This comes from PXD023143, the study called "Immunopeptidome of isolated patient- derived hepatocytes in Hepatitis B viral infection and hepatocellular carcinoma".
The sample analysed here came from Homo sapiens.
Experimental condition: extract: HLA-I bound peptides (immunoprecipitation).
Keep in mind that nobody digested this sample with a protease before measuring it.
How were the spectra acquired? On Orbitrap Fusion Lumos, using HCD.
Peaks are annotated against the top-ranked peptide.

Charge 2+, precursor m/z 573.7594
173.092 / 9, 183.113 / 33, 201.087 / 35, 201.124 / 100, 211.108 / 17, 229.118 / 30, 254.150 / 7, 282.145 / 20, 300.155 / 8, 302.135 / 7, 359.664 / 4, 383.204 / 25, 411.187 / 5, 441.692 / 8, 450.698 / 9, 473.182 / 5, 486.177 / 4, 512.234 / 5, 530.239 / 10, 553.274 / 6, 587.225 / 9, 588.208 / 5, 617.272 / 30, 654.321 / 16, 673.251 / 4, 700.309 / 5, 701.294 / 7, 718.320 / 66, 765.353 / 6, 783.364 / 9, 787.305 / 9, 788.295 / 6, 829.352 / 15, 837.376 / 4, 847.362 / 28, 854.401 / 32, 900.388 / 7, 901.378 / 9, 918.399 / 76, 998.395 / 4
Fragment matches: {"383.204": "y3", "718.320": "y6", "359.664": "y6^2+", "847.362": "y7", "918.399": "y8", "229.118": "b2", "300.155": "b3", "901.378": "b8", "553.274": "y5-CH4SO", "654.321": "y6-CH4SO", "700.309": "y6-H2O", "701.294": "y6-NH3", "783.364": "y7-CH4SO", "829.352": "y7-H2O", "854.401": "y8-CH4SO", "900.388": "y8-H2O", "450.698": "y8-H2O^2+", "211.108": "b2-H2O", "282.145": "b3-H2O", "411.187": "b4-H2O", "512.234": "b5-H2O", "837.376": "b8-CH4SO", "998.395": "b9-NH3", "201.124": "a2", "173.092": "internal AE-CO", "201.087": "internal AE", "302.135": "internal AET", "473.182": "internal TSM[Oxidation]H", "486.177": "internal SM[Oxidation]HN"}
ID: EVAETSM[Oxidation]HNL
Certainty: 0.99
Modified residues: oxidation on M7 | Molecular formula: C46H75N13O19S | Precursor mass error: +1.7 ppm | Intensity explained: 82% | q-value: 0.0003 | From protein: Endophilin-A2 (SH3GL1, Q99961) | Protein positions: 195-204 | Organism: Homo sapiens | Measured neutral mass: 1145.504 Da | Order not shown by the fragments: E1-V2, T5-M7, N9-L10